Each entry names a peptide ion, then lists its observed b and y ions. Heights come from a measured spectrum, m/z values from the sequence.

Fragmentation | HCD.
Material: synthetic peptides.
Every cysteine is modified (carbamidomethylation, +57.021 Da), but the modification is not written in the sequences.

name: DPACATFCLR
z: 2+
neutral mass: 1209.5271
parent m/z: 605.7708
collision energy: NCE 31
175.12   9.3 y1, 213.09   38.5 b2, 284.12   40.9 b3, 288.20   3.8 y2, 444.15   11.5 b4, 448.23   11.8 y3, 464.21   3.3 y7 2+, 499.73   0.4 y8 2+,
515.19   6.4 b5, 548.26   18.8 y9 2+, 595.30   24.0 y4, 616.24   2.7 b6, 696.35   57.3 y5, 763.31   0.4 b7, 767.39   87.5 y6, 927.42   100.0 y7,
998.45   47.9 y8, 1095.51   0.9 y9

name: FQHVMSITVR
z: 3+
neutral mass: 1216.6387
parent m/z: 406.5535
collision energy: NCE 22
137.60   0.2 y2 2+, 175.12   9.3 y1, 188.12   7.1 y3 2+, 244.66   5.8 y4 2+, 256.63   3.9 b4 2+, 274.19   11.9 y2, 276.13   1.9 b2, 288.18   2.0 y5 2+,
322.15   5.6 b5 2+, 353.70   2.8 y6 2+, 365.67   7.7 b6 2+, 375.24   100.0 y3, 403.23   0.7 y7 2+, 413.19   20.2 b3, 422.21   0.6 b7 2+, 471.76   7.3 y8 2+,
488.32   22.3 y4, 512.26   20.6 b4, 522.27   0.4 b9 2+, 535.79   5.3 y9 2+, 575.35   59.6 y5, 643.30   7.1 b5, 706.39   7.8 y6, 730.33   21.9 b6,
805.46   2.1 y7, 843.42   0.9 b7

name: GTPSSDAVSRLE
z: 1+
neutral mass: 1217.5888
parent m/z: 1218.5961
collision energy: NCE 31
504.28   6.3 y4, 603.35   4.5 y5, 616.26   5.4 b7, 674.38   100.0 y6, 715.33   2.9 b8, 789.41   7.3 y7, 958.46   24.0 b10, 1060.53   6.5 y10,
1071.54   15.1 b11